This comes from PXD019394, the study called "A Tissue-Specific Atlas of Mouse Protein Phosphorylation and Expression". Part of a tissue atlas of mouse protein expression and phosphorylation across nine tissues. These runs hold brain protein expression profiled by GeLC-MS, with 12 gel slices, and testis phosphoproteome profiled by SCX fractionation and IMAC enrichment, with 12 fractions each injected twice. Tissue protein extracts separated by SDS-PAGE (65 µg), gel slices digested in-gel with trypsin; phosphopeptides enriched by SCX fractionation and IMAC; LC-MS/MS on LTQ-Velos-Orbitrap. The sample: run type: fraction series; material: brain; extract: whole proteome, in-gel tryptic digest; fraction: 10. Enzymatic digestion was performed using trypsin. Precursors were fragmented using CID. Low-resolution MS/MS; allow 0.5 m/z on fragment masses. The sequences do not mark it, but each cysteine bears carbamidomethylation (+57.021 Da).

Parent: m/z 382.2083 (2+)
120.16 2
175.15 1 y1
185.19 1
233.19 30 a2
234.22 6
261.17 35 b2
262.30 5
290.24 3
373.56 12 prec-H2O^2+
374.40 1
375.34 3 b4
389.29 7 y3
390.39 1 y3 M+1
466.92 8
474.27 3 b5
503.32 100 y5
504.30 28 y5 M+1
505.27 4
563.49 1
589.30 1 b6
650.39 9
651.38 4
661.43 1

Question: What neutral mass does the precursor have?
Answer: 762.402 Da = 2 × (m/z − 1.00728).

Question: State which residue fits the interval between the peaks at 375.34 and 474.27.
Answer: The observed gap, 98.93, agrees with the residue mass of valine (V), 99.07.

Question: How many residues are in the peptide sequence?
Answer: It contains 7 residues.

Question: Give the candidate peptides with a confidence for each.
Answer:
  FLGGVDR (95%)

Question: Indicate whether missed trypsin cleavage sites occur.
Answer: Zero.

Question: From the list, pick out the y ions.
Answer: y1, y3 and y5.

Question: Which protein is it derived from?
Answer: ADP/ATP translocase 1 (Slc25a4, P48962), residues 99 to 105.

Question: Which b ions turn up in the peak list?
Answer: b2, b4, b5 and b6.